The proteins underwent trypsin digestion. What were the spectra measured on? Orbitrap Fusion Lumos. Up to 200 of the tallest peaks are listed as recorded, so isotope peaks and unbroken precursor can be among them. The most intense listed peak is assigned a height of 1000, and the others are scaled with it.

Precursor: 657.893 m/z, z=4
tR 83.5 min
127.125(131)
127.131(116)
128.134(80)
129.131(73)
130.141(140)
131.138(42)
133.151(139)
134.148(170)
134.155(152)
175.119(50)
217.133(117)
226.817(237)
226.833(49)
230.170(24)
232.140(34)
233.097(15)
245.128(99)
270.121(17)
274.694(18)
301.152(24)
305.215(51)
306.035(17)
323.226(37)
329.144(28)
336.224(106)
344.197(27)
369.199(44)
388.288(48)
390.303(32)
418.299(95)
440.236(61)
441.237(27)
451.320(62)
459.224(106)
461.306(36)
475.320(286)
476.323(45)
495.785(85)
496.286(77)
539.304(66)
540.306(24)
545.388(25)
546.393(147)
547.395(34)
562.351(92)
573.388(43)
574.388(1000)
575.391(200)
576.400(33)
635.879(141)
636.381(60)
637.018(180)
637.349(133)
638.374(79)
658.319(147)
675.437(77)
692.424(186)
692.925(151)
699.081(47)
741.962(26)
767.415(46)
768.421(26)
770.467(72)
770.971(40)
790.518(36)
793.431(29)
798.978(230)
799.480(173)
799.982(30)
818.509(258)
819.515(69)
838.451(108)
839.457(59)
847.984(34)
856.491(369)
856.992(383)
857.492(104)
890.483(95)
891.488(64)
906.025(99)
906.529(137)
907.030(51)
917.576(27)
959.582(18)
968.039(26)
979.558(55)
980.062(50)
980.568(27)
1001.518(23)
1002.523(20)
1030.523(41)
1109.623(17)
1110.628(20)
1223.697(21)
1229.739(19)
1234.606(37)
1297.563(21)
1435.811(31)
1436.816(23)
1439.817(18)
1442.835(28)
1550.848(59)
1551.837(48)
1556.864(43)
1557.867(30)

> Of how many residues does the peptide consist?
A total of 20 residues.

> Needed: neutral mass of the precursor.
It comes to 2627.543 Da, via (m/z − 1.00728) × 4.

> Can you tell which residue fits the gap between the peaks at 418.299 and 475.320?
The difference is 57.021, which corresponds to glycine (G), residue mass 57.021.

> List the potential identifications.
[TMTpro]-IGVPFVDGGVIK[TMTpro]AEVVAHGR
Estimated probability: 0.99

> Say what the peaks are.
175.119 y1, 232.140 y2, 369.199 y3, 440.236 y4, 539.304 y5, 638.374 y6, 767.415 y7, 838.451 y8, 635.879 y9++, 692.424 y10++, 741.962 y11++, 770.467 y12++, 798.978 y13++, 856.491 y14++, 906.025 y15++, 979.558 y16++, 418.299 b1, 475.320 b2, 574.388 b3, 818.509 b5, 917.576 b6, 847.984 y14-NH3++, 390.303 a1, 546.393 a3, 790.518 a5, 217.133 int. PF-CO, 245.128 int. PF, 329.144 int. VDGG, 344.197 int. VPF, 459.224 int. PFVD, 305.215 whole tag, 127.125 reporter, 127.131 reporter, 128.134 reporter, 129.131 reporter, 130.141 reporter, 131.138 reporter, 133.151 reporter, 134.148 reporter, 134.155 reporter, 441.237 y4 isotope, 476.323 b2 isotope, 540.306 y5 isotope, 547.395 a3 isotope, 575.391 b3 isotope, 576.400 b3 2nd isotope, 636.381 y9++ isotope, 692.925 y10++ isotope, 768.421 y7 isotope, 770.971 y12++ isotope, 799.480 y13++ isotope, 799.982 y13++ 2nd isotope, 819.515 b5 isotope, 839.457 y8 isotope, 856.992 y14++ isotope, 857.492 y14++ 2nd isotope, 906.529 y15++ isotope, 907.030 y15++ 2nd isotope, 980.062 y16++ isotope, 980.568 y16++ 2nd isotope

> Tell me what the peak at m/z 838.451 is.
That's y8 at m/z 838.451, in other words the last 8 residues (AEVVAHGR), charge 1+.

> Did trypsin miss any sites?
The count is 1, after K12.